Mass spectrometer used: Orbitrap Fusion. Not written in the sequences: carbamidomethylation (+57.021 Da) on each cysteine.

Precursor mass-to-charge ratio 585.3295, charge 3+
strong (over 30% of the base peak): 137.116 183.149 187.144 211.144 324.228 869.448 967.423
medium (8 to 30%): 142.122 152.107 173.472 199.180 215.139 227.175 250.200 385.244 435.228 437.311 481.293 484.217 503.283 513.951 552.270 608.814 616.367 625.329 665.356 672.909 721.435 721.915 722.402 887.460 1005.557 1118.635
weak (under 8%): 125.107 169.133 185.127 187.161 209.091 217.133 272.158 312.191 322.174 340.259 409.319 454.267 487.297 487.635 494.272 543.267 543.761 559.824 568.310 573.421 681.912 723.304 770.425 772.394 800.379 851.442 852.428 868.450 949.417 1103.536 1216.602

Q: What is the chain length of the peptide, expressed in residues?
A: It contains 15 residues.

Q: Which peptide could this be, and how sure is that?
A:
1. LTPLILK(+8)PFGNS(ph)ISR(+10) (0.98)

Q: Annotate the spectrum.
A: y_8-H3PO4 = 869.448, int PL-CO = 183.149, int PL = 211.144, y_8 = 967.423, int PLI = 324.228, a_2 = 187.144, y_12-H3PO4++ = 672.909, y_13+++ = 513.951, y_11++ = 665.356, int LK(+8) = 250.200, y_8++ = 484.217, y_9-H3PO4++ = 503.283, b_2 = 215.139, y_11-H3PO4++ = 616.367, y_9++ = 552.270, int LI = 227.175, int LI-CO = 199.180, y_9-H3PO4 = 1005.557, y_8-H3PO4++ = 435.228, y_13-H3PO4++ = 721.435, y_10-H3PO4 = 1118.635, y_10++ = 608.814, y_6-H3PO4 = 625.329, int PLIL = 437.311, y_3 = 385.244, y_6 = 723.304, y_13++ = 770.425, int PLILK(+8) = 573.421, y_2 = 272.158, y_10-H3PO4++ = 559.824, y_1 = 185.127, y_9 = 1103.536, y_7-H3PO4 = 772.394, y_4-H3PO4 = 454.267, y_9-H2O++ = 543.267, y_8-H2O = 949.417, y_5-H3PO4 = 568.310, b_3 = 312.191, int LIL = 340.259, y_9-NH3++ = 543.761